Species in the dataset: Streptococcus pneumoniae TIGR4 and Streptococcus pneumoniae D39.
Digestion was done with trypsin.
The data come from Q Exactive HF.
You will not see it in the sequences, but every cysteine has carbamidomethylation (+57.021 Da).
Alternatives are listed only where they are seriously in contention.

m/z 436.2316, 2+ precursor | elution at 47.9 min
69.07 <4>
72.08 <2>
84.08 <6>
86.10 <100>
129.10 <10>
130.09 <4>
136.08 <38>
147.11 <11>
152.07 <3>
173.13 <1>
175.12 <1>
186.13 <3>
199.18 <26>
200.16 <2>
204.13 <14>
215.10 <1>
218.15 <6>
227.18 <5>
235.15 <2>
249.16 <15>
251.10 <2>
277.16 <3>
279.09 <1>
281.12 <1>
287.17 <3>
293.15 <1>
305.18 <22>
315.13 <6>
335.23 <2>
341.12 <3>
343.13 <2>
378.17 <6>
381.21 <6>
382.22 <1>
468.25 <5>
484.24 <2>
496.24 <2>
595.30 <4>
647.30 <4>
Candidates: {"LYVDYAK": 0.98}
Calculated monoisotopic mass: 870.4487 Da
Precursor error: -0.1 ppm
Cleavages seen: 5 of 6
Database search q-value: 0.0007
Protein match: Leucine--tRNA ligase (leuS, Q04MJ2)
Location: 721-727
Organism: Streptococcus pneumoniae
Neutral mass: 870.449 Da
Interpreted peaks: imm V = 72.08 | imm K-17 = 84.08 | imm L/I = 86.10 | y1-18 = 129.10 | y1-17 = 130.09 | imm Y = 136.08 | y1 = 147.11 | int. VD = 215.10 | y2 = 218.15 | a2 = 249.16 | b2 = 277.16 | int. YVD = 378.17 | y3 = 381.21 | y4 = 496.24 | y5 = 595.30